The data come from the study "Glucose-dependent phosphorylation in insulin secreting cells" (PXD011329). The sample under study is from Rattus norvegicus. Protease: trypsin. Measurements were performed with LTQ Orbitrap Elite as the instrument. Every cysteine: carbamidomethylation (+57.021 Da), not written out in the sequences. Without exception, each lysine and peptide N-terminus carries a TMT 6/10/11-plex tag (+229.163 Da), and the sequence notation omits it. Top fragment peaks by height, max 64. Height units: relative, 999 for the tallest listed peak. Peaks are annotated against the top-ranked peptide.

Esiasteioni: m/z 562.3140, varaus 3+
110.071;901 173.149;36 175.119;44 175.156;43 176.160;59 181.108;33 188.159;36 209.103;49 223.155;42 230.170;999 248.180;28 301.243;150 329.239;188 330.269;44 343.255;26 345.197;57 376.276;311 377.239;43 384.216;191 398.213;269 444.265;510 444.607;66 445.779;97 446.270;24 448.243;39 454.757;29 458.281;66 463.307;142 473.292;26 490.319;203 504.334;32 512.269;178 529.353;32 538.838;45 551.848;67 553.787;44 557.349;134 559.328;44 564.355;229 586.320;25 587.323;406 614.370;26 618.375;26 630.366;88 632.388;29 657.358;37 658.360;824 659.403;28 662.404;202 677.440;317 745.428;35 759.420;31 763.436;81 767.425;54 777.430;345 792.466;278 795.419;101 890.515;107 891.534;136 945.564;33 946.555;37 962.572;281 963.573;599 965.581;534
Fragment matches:
mz,ion
110.071,imm. H
181.108,internal AH-CO
209.103,internal AH
230.170,whole tag
345.197,b1
376.276,y1
398.213,b5²⁺
454.757,b6²⁺
458.281,b2
473.292,y2-NH3
490.319,y2
512.269,b7²⁺
553.787,b8-H2O²⁺
559.328,a3
587.323,b3
630.366,a4
658.360,b4
662.404,y4
759.420,y5-H2O
767.425,a5
777.430,y5
795.419,b5
890.515,y6
What it could be: {"DLEAHIDTANK": "confident, 99%"}
Modifications: only the fixed ones | Elemental formula: C67[13C]8H123N17[15N]2O24 | Monoisotopic mass: 1683.9197 Da | Matched intensity: 53% | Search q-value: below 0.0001 | Protein: Myosin-9 (Myh9, Q62812) | Organism: Rattus norvegicus | Stretches of unproven order: T8-A9